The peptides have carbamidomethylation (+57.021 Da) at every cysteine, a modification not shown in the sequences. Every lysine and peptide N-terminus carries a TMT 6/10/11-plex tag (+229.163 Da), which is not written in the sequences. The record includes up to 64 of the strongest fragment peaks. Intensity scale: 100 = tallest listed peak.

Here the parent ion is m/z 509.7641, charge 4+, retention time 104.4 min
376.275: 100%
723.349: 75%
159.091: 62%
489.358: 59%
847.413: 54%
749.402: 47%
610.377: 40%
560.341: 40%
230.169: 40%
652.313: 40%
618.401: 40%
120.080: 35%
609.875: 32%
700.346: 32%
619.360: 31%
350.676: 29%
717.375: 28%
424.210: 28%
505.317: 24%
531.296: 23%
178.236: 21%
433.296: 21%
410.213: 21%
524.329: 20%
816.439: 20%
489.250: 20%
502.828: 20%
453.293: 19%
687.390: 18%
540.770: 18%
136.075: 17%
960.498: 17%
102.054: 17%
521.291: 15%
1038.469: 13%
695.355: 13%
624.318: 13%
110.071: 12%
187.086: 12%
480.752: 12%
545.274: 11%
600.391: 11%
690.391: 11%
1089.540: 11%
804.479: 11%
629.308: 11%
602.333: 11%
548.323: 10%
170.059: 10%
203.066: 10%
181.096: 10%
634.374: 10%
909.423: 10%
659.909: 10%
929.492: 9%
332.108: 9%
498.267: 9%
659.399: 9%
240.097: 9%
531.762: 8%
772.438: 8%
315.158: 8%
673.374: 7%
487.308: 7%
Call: HMMAFIEQEANEK (confidence 0.99)
Mods: only the fixed ones; Calculated mass: 2035.0273 Da; Mass error: +0.0 ppm; Matched intensity: 37%; Bond coverage: 10 of 12; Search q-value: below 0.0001
Assignments: imm. E = 102.054, imm. H = 110.071, imm. F = 120.080, whole tag = 230.169, b3++ = 315.158, b4++ = 350.676, y1 = 376.275, b5++ = 424.210, b6++ = 480.752, y2-H2O = 487.308, b2 = 498.267, y2 = 505.317, b7++ = 545.274, y3-NH3 = 602.333, y3 = 619.360, b3 = 629.308, y4-NH3 = 673.374, y4 = 690.391, b4 = 700.346, b5 = 847.413, y6-H2O = 929.492, b6 = 960.498, b7 = 1089.540

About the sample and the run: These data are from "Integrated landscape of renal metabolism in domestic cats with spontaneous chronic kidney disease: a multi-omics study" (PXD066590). Sample: Felis catus. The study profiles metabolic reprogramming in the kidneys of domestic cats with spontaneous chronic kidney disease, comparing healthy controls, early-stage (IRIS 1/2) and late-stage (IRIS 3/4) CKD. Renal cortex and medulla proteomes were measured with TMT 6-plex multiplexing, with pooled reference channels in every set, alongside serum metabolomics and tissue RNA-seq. Sample conditions: material: kidney cortex. Digestion protease: trypsin. Which instrument? Orbitrap Fusion Lumos.